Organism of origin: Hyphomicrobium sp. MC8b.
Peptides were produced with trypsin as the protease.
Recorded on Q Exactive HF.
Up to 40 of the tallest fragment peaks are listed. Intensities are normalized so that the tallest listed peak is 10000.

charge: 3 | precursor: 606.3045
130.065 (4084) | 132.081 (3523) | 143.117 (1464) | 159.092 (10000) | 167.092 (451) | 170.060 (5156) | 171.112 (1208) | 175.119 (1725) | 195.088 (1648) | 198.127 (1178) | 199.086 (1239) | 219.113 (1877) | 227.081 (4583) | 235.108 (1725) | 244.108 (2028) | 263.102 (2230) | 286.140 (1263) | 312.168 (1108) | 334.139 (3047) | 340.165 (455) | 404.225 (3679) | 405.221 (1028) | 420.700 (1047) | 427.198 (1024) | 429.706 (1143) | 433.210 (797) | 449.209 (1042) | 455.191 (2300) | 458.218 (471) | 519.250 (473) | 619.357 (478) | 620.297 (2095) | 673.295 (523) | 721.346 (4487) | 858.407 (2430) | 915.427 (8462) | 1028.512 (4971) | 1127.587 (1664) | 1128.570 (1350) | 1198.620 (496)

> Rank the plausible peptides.
WGLDFAVIGHTTDTQR
Estimated probability: 99%

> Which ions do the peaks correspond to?
175.119 y1, 404.225 y3, 519.250 y4, 620.297 y5, 721.346 y6, 858.407 y7, 429.706 y7²⁺, 915.427 y8, 458.218 y8²⁺, 1028.512 y9, 1127.587 y10, 1198.620 y11, 244.108 b2, 420.700 y7-H2O²⁺, 449.209 y8-H2O²⁺, 143.117 int. GL-CO, 167.092 int. GH-CO, 171.112 int. GL, 195.088 int. GH, 219.113 int. FA, 235.108 int. DF-CO, 263.102 int. DF, 286.140 int. GLD, 334.139 int. DFA, 433.210 int. GLDF, 455.191 int. HTTD, 159.092 imm W